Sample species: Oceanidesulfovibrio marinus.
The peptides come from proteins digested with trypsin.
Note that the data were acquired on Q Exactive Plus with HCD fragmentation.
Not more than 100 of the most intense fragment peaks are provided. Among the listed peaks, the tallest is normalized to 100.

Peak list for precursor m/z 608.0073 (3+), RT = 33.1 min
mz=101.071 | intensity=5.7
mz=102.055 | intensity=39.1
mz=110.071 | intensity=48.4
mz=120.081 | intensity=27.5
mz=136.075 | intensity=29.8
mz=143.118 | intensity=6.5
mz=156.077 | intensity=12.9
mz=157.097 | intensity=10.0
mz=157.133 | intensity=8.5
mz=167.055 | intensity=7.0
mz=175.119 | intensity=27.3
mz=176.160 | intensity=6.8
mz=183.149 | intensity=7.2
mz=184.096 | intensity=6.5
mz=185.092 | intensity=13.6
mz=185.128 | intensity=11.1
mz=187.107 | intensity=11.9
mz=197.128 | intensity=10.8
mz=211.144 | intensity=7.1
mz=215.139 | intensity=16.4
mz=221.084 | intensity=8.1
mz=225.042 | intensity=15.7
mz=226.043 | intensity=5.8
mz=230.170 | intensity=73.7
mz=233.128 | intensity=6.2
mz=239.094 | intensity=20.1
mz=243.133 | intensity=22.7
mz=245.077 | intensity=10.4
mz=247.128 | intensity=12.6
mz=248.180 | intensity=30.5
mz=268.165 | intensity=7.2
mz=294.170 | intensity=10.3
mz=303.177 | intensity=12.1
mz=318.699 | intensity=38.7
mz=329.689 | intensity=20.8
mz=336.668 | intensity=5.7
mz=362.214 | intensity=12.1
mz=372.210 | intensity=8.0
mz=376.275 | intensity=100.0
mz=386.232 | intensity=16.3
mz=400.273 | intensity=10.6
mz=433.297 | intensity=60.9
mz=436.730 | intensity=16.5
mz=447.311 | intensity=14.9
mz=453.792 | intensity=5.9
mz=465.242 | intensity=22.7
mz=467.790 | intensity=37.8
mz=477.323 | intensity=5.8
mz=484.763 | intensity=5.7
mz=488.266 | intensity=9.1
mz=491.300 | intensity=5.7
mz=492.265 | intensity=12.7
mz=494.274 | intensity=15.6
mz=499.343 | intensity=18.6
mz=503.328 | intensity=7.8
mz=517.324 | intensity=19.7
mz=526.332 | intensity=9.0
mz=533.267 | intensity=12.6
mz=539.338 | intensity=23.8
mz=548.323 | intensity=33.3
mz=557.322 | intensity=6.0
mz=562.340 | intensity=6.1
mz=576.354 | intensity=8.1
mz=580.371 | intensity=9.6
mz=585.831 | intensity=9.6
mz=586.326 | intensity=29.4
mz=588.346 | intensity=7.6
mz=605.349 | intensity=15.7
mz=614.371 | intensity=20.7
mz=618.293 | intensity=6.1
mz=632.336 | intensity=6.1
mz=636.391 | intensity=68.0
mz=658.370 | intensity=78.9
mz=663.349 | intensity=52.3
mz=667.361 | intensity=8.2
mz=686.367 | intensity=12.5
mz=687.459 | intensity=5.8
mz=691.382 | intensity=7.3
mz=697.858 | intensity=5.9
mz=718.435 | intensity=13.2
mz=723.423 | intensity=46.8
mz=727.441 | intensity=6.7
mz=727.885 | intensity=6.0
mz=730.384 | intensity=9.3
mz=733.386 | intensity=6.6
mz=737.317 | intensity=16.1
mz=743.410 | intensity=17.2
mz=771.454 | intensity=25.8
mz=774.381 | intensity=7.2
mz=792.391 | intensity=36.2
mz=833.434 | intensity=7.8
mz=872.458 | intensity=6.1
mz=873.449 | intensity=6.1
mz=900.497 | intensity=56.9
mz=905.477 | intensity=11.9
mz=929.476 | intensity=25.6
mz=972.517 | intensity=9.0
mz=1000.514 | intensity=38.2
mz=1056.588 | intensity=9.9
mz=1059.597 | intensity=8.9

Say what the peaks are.
m/z 376.275: y1 +K(tmt)
m/z 539.338: y2 +Y
m/z 636.391: y3 +P
m/z 318.699: y3++
m/z 723.423: y4 +S
m/z 362.214: y4++
m/z 400.273: b2 +(tmt)-GI
m/z 499.343: b3 +V
m/z 614.371: b4 +D
m/z 743.410: b5 +E
m/z 872.458: b6 +E
m/z 929.476: b7 +G
m/z 1000.514: b8 +A
m/z 972.517: a8
m/z 102.055: imm(E)
m/z 136.075: imm(Y)
m/z 230.170: cleaved tag

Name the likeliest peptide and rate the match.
{"(tmt)-GIVDEEGAVSPYK(tmt)": "almost certain, 99%"}

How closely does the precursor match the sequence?
Calculated m/z 608.0048 implies an error of +4.1 ppm.

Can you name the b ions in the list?
b2, b3, b4, b5, b6, b7 and b8.